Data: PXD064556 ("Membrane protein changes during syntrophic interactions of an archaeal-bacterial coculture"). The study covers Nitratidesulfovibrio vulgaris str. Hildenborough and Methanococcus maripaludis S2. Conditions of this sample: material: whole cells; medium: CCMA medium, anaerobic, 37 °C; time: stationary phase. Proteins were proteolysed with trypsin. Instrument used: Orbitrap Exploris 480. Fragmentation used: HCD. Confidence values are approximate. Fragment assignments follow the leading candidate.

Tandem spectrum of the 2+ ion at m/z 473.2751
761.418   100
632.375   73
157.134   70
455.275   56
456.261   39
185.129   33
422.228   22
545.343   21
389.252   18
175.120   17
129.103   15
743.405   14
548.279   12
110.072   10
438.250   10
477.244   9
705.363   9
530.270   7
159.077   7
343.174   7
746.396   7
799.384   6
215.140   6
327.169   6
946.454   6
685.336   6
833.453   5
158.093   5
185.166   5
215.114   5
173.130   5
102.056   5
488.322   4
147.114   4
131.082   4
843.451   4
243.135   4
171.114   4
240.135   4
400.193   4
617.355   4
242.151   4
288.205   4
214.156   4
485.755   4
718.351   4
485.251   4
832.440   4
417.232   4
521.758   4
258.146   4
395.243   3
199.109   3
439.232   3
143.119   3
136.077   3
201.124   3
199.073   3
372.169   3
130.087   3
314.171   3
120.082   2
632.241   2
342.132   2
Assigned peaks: 175.12 y1, 288.21 y2, 389.25 y3, 488.32 y4, 545.34 y5, 632.38 y6, 761.42 y7, 185.13 b2, 314.17 b3, 158.09 y1-NH3, 743.41 y7-H2O, 157.13 a2, 173.13 internal VT-CO, 201.12 internal VT, 215.14 internal TL, 240.14 internal GVT-H2O, 243.14 internal LE, 258.15 internal GVT, 102.06 imm E
Plausible peptides:
1) ALESGVTLR, 99%
Mods: none
Calculated mass: 944.5291 Da
Protein match: Tryptophan synthase alpha chain (trpA, Q72EU7)
Location: 73-81
Order not shown by the fragments: A1-L2